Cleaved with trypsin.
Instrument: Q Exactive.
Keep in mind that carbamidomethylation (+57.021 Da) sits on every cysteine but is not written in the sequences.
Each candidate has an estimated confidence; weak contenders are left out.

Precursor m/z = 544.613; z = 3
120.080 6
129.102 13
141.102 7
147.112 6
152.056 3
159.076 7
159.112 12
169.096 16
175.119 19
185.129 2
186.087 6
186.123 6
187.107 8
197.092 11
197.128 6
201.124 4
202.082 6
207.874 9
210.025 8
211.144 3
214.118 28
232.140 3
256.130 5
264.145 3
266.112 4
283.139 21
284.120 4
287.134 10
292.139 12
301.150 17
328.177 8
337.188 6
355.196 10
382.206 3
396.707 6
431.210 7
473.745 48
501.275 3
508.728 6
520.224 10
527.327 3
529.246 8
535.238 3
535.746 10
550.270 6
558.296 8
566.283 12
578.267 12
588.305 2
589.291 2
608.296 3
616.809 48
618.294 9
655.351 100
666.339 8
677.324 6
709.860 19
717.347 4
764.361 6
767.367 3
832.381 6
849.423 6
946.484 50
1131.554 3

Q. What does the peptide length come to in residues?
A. It has 17 residues.

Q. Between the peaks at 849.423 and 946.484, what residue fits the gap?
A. That is a gap of 97.061, so it matches proline (P) (residue mass 97.053).

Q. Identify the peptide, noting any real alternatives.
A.
- VNSVTGQPGHPGPATGR | 0.99

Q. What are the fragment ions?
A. y1 175.12; y2 232.14; y7 655.35; y7²⁺ 328.18; y8²⁺ 396.71; y9 849.42; y10 946.48; y10²⁺ 473.75; y13²⁺ 616.81; y14²⁺ 666.34; y15²⁺ 709.86; b2 214.12; b3 301.15; b12 1131.55; b12²⁺ 566.28; y13-NH3²⁺ 608.30; b2-NH3 197.09; b3-H2O 283.14; b3-NH3 284.12; b4-H2O 382.21; a2 186.12; int PA-CO 141.10; int TG 159.08; int SV-CO 159.11; int PA 169.10; int GQ 186.09; int SV 187.11; int VT 201.12; int NS 202.08; int TGQ 287.13; int PGH 292.14

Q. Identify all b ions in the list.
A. b2, b3 and b12.

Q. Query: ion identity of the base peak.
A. It is y7 at m/z 655.351: the last 7 residues (PGPATGR), charge 1+.

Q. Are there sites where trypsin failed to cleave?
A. No site was missed.